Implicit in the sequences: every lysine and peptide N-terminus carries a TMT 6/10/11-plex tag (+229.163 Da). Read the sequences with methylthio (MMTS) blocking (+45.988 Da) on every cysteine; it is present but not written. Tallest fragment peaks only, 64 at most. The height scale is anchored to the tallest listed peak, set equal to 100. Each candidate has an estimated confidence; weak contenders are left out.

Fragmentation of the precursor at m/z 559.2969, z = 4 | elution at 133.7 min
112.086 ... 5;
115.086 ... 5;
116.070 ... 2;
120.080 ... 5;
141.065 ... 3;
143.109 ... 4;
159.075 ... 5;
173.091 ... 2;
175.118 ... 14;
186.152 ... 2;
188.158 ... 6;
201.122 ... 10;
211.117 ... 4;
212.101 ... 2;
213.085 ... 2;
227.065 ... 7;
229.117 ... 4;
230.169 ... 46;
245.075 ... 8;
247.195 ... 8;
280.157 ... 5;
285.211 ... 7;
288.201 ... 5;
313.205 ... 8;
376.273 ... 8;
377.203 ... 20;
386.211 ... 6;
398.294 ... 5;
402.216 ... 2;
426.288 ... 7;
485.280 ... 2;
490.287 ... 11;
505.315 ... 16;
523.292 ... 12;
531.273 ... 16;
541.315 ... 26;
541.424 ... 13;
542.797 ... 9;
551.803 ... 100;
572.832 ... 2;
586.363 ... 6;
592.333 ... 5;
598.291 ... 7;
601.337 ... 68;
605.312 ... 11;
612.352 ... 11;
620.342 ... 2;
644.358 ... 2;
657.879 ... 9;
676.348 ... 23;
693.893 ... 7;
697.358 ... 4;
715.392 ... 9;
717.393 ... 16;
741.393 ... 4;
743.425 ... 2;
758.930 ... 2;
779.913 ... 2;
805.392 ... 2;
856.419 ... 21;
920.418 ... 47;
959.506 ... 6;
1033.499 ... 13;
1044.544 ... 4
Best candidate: M(ox)LDAEDIVGTARPDEK (0.99)
Mods: oxidation on M1
Precursor mass error: -3.6 ppm
Bonds covered: 13 of 15
Order not fixed by the main ion series: T10-R12
Identified fragments: 112.086 = immonium R-NH3, 141.065 = int GT-H2O, 159.075 = int GT, 173.091 = int TA, 201.122 = int LD-CO, 213.085 = int PD, 227.065 = int ED-H2O, 229.117 = int LD, 230.169 = whole tag, 245.075 = int ED, 376.273 = y(1), 377.203 = b(1), 386.211 = int GTAR, 426.288 = b(2)-CH4SO, 490.287 = b(2), 505.315 = y(2), 523.292 = y(7)++, 541.315 = b(3)-CH4SO, 542.797 = y(8)-H2O++, 551.803 = y(8)++, 592.333 = y(9)-H2O++, 601.337 = y(9)++, 605.312 = b(3), 612.352 = b(4)-CH4SO, 620.342 = y(3), 657.879 = y(10)++, 676.348 = b(4), 715.392 = y(11)++, 717.393 = y(4), 741.393 = b(5)-CH4SO, 779.913 = y(12)++, 805.392 = b(5), 856.419 = b(14)-H2O++, 920.418 = b(6), 1033.499 = b(7)

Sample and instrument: The study's record names Mus musculus and Rattus norvegicus. Proteolysis: trypsin. Mass spectrometer: Q Exactive HF.